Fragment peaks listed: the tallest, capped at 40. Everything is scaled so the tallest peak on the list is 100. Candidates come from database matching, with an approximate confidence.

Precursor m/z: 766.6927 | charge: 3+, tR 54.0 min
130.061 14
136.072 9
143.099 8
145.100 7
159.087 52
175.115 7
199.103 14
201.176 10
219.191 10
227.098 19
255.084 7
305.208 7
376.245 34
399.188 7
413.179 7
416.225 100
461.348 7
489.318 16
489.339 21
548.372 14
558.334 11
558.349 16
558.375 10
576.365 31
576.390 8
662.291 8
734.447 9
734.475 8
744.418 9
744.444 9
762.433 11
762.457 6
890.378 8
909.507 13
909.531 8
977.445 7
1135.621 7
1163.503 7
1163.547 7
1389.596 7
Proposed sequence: [iTRAQ8plex]-ALSWFPEWSNNMDPSGR (confidence 0.99)
Modifications: an iTRAQ 8-plex tag on the N-terminus
Formula: C96[13C]7H148N27[15N]O30S
Calculated monoisotopic mass: 2297.0842 Da
Error: -12.1 ppm
Share of listed intensity explained: 53%
Bond coverage: 9 of 16
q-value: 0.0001
Neutral mass: 2297.056 Da
Order not shown by the fragments: P6-E7, W8-S9, M12-D13, P14-R17
Annotated peaks:
m/z 416.23: y(4)
m/z 662.29: y(6)
m/z 890.38: y(8)
m/z 1163.50: y(10)
m/z 1389.60: y(12)
m/z 376.25: b(1)
m/z 489.34: b(2)
m/z 576.37: b(3)
m/z 762.46: b(4)
m/z 909.51: b(5)
m/z 1135.62: b(7)
m/z 558.35: b(3)-H2O
m/z 744.44: b(4)-H2O
m/z 461.35: a(2)
m/z 548.37: a(3)
m/z 734.45: a(4)
m/z 413.18: int PEW

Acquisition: Species: Arachis hypogaea. Sample details: run type: fraction series; material: shell; extract: high-pH reversed-phase peptide fraction; itraq channels: mixed treatment conditions. Protease for the digest: trypsin. The instrument in this experiment was TripleTOF 5600.